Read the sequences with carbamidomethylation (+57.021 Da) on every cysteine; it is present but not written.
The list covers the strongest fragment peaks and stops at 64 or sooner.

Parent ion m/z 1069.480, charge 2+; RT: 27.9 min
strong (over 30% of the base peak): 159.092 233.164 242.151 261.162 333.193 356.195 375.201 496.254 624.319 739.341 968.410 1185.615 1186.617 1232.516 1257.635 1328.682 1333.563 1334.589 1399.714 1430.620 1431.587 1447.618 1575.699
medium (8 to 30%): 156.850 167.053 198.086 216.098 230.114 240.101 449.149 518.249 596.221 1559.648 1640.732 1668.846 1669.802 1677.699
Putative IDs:
* LFSNTQNTYTNDDQYWK [confident]
Molecular formula: C95H132N24O33
Calculated monoisotopic mass: 2136.9389 Da
Matched intensity: 49%
Bond coverage: 10 of 16
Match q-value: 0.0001
Measured neutral mass: 2136.945 Da
Ion assignments:
m/z 159.092: immonium W
m/z 198.086: int NT-H2O
m/z 216.098: int NT
m/z 230.114: int TQ
m/z 233.164: a2
m/z 261.162: b2
m/z 333.193: y2
m/z 496.254: y3
m/z 624.319: y4
m/z 739.341: y5
m/z 968.410: y7
m/z 1232.516: y9
m/z 1333.563: y10
m/z 1447.618: y11
m/z 1575.699: y12

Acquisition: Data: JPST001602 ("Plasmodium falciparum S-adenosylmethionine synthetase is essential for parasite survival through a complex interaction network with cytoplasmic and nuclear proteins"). The sample: organism: Plasmodium falciparum; strain: NF54; extract: streptavidin pull-down of biotinylated proteins; method: nanoLC-MS/MS Orbitrap Exploris 480 DDA positive mode. The protease used was trypsin. Fragmented by HCD.